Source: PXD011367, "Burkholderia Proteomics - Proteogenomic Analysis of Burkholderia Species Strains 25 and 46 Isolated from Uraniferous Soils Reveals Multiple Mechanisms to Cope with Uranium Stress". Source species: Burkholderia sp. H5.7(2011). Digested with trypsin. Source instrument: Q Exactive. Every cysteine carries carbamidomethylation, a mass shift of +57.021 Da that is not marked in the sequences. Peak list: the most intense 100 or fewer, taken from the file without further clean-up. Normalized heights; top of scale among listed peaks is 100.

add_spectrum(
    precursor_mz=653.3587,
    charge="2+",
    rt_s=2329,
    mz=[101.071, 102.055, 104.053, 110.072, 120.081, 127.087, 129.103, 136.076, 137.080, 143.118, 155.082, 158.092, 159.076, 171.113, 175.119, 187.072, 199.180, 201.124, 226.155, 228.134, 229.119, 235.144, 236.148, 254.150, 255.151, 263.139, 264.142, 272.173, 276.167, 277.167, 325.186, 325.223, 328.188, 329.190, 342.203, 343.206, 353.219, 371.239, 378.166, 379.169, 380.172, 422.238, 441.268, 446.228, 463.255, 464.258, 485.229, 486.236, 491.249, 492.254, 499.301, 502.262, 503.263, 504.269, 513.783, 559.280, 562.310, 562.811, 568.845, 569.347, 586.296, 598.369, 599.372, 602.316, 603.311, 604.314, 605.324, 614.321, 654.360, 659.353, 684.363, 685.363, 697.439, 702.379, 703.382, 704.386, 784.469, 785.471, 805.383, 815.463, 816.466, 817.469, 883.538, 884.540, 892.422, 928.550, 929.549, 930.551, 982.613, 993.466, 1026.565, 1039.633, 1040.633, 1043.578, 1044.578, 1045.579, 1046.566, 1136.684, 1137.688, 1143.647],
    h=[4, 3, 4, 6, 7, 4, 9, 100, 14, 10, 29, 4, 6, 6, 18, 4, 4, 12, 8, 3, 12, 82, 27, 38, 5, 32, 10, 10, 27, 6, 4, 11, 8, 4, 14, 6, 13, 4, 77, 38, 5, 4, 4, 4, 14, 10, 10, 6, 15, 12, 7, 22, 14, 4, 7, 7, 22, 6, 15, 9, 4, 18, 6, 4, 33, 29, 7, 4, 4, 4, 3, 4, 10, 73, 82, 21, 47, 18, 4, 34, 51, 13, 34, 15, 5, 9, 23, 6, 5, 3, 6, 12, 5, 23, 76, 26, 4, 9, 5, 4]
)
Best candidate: YVDLIVTPETR
ID confidence: 99%
Modified residues: none
Elemental formula: C59H96N14O19
Precursor error: +4.0 ppm
Bonds covered: 8 of 10
Neutral mass: 1304.703 Da
Order not shown by the fragments: Y1-V2, P8-E9
Assignments: 175.119 y1, 276.167 y2, 502.262 y4, 603.311 y5, 702.379 y6, 815.463 y7, 928.550 y8, 1043.578 y9, 263.139 b2, 378.166 b3, 491.249 b4, 158.092 y1-NH3, 684.363 y6-H2O, 513.783 y9-NH3(2+), 235.144 a2, 463.255 a4, 201.124 int VT, 229.119 int DL, 328.188 int VDL, 342.203 int DLI, 441.268 int VDLI, 102.055 imm. E, 136.076 imm. Y, 137.080 imm. Y isotope, 236.148 a2 isotope, 264.142 b2 isotope, 277.167 y2 isotope, 329.190 int VDL isotope, 343.206 int DLI isotope, 379.169 b3 isotope, 380.172 b3 2nd isotope, 503.263 y4 isotope, 504.269 y4 2nd isotope